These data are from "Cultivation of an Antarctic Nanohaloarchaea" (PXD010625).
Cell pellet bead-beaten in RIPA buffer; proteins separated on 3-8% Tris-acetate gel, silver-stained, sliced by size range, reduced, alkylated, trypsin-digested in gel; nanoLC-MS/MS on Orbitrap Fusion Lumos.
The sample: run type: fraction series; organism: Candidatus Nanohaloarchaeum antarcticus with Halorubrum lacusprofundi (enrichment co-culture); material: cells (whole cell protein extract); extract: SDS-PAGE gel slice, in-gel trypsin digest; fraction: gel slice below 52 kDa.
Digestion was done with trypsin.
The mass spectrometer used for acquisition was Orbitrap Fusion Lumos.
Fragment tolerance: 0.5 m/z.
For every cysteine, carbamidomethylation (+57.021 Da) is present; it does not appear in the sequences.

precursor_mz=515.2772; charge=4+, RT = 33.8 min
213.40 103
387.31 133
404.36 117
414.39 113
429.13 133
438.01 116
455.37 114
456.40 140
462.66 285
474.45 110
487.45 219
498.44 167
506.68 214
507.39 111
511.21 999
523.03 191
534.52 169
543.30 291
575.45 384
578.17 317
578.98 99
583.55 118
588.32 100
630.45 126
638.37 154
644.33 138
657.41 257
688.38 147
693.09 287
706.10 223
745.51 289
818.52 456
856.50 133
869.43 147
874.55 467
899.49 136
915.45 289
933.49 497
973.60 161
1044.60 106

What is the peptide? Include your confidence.
QGFVKNPDQAVEDLLKEK
How sure: confident

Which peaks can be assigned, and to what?
mz,ion
404.36,y3
630.45,y5
745.51,y6
874.55,y7
438.01,y7++
973.60,y8
487.45,y8++
1044.60,y9
523.03,y9++
693.09,y12++
462.66,y12+++
387.31,y3-NH3
856.50,y7-H2O
869.43,b8-NH3
534.52,b10-H2O++
706.10,b13-H2O++
644.33,y11++ or y17+++
657.41,b12++ or b6-NH3
511.21,precursor-H2O++++